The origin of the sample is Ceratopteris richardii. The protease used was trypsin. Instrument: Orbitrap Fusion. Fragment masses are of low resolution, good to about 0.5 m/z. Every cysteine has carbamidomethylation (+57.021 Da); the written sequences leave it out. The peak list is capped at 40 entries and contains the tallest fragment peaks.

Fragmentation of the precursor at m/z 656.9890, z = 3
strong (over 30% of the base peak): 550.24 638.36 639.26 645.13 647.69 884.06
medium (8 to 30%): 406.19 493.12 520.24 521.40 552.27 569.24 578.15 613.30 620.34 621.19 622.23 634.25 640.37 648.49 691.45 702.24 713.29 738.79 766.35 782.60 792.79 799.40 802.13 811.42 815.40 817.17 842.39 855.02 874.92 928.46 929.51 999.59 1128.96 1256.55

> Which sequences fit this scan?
{"DSGLDTIILAGAEYGSGSSR": 0.99}

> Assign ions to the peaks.
406.19 y4, 493.12 y5, 521.40 y11^2, 550.24 y6, 578.15 y12^2, 634.25 y13^2, 702.24 b7, 713.29 y7, 738.79 b15^2, 782.60 b16^2, 815.40 b8, 842.39 y8, 874.92 y18-18^2, 884.06 y18^2, 928.46 b9, 999.59 b10, 1256.55 b13

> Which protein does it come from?
Aconitate hydratase (KP509_10G044400, A0A8T2TYH3), residues 853 to 872.

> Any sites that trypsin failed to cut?
Missed sites: 0.

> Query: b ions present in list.
b7, b8, b9, b10, b13, b15 and b16.